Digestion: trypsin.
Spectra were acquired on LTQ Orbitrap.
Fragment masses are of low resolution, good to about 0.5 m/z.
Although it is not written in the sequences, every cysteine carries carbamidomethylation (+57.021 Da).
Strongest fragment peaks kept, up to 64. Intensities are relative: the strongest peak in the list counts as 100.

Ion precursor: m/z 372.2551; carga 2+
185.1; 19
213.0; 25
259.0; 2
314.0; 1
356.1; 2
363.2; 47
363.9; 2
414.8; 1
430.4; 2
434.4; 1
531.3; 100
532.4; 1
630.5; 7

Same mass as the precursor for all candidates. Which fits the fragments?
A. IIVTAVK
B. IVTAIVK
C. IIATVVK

The answer is IVTAIVK, option B. How many b and y ions match? 2 for A, 5 for B and 2 for C.

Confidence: high
Peak assignments: 185.1 a2 | 213.0 b2 | 363.2 precursor-18^2 | 430.4 y4 | 531.3 y5 | 532.4 y5 13C | 630.5 y6